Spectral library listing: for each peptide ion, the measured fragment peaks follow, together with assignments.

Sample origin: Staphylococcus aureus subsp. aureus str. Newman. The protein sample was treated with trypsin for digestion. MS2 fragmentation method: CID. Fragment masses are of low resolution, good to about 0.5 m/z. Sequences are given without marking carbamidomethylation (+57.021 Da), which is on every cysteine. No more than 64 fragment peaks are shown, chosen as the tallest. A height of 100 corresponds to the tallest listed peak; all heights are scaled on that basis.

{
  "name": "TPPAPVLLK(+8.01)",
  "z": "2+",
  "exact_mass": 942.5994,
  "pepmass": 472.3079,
  "mass": [155.14, 171.08, 199.04, 367.24, 373.23, 391.89, 419.21, 421.77, 439.57, 441.50, 450.18, 453.83, 455.08, 460.16, 460.82, 463.34, 538.50, 541.13, 543.72, 548.29, 557.40, 577.47, 587.12, 599.16, 607.88, 648.43, 658.38, 663.44, 676.42, 699.77, 744.68, 745.59],
  "rel": [2, 12, 13, 1, 32, 1, 2, 31, 1, 2, 4, 1, 1, 2, 1, 14, 1, 2, 2, 3, 2, 5, 2, 5, 8, 5, 4, 3, 1, 1, 12, 100],
  "label": ["y1", "a2", "b2", "b4", "y7++", "", "", "y8++", "", "", "", "", "", "", "", "", "", "", "", "", "", "y5", "", "", "", "", "b7-H2O", "", "b7", "", "", "y7"]
}
Conf.: 99%

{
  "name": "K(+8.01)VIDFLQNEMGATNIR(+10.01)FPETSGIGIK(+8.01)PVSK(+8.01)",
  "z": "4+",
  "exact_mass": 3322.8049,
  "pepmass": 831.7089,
  "mass": [438.43, 464.47, 543.42, 551.77, 657.55, 675.56, 699.92, 724.59, 725.81, 732.01, 738.37, 743.79, 744.59, 745.77, 787.48, 807.71, 811.55, 816.55, 819.95, 821.69, 822.86, 861.90, 867.53, 905.52, 935.07, 948.91, 954.35, 955.08, 966.71, 970.56, 985.84, 986.74, 992.95, 998.77, 1021.01, 1021.87, 1030.73, 1040.83, 1049.84, 1050.74, 1063.51, 1064.21, 1095.78, 1097.69, 1102.84, 1111.63, 1112.53, 1114.63, 1115.49, 1116.43, 1120.74, 1162.44, 1180.01, 1225.16, 1226.03, 1226.82, 1230.78, 1234.46, 1235.37, 1236.76, 1237.72, 1291.43, 1301.07, 1319.66],
  "rel": [8, 10, 14, 9, 7, 39, 9, 8, 23, 17, 11, 17, 37, 8, 9, 9, 8, 13, 8, 14, 10, 20, 13, 22, 10, 7, 19, 7, 9, 7, 21, 10, 19, 10, 11, 8, 30, 9, 100, 12, 24, 8, 14, 7, 8, 8, 7, 8, 51, 11, 8, 12, 8, 10, 8, 9, 8, 38, 10, 13, 10, 8, 12, 8],
  "label": ["y4", "b4", "", "", "y18+++", "", "", "b6", "", "", "", "", "y7", "y7 13C", "", "", "", "", "", "y15++", "", "", "", "", "y17++", "", "y26+++", "", "b8", "", "y18++", "", "", "b17++", "y19++", "", "", "", "y20++", "", "y29+++", "", "b9", "", "y11 or b19-H2O++", "b19++", "", "", "y21++", "", "", "b20++", "y22++", "b22-H2O++", "", "b10", "", "b22++", "", "y23++", "", "", "y24++", "b24++"]
}
Conf.: 99%

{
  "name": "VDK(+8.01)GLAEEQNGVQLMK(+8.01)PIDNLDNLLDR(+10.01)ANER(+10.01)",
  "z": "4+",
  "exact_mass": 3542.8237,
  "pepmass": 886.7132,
  "mass": [333.30, 540.36, 552.40, 560.97, 665.56, 732.19, 733.23, 747.83, 761.15, 766.47, 776.94, 782.89, 818.45, 820.21, 829.26, 829.96, 833.53, 855.85, 856.52, 857.48, 860.70, 862.46, 864.75, 865.79, 869.30, 877.97, 893.54, 894.73, 935.61, 936.35, 942.21, 962.49, 963.20, 979.23, 985.21, 1003.15, 1008.75, 1009.45, 1012.04, 1019.22, 1028.01, 1028.88, 1046.33, 1047.13, 1060.02, 1060.76, 1065.57, 1066.53, 1068.40, 1084.78, 1095.96, 1115.38, 1120.89, 1131.34, 1139.98, 1140.68, 1141.37, 1149.01, 1149.75, 1173.51, 1188.00, 1204.68, 1284.04, 1441.14],
  "rel": [7, 8, 7, 23, 7, 20, 8, 9, 8, 9, 7, 32, 10, 7, 14, 7, 100, 7, 12, 12, 11, 23, 12, 11, 10, 11, 7, 23, 10, 11, 32, 25, 12, 33, 49, 14, 86, 31, 7, 22, 27, 22, 16, 13, 56, 31, 100, 9, 6, 20, 20, 7, 16, 22, 15, 8, 7, 15, 7, 12, 7, 7, 8, 8],
  "label": ["", "", "", "y9++", "y5", "y12++", "", "", "", "y19+++", "", "", "y21+++", "", "", "", "", "", "", "", "", "", "", "", "", "", "y7", "y15++", "", "", "y24+++", "y16++", "", "", "y25+++", "", "y26+++", "", "", "y17-H2O++", "y17++", "", "y27+++", "", "", "", "y28+++", "", "", "y18++", "", "", "b30+++ or y9", "", "", "", "", "y19++ or y30+++", "b11", "", "", "", "y22++", ""]
}
Conf.: 99%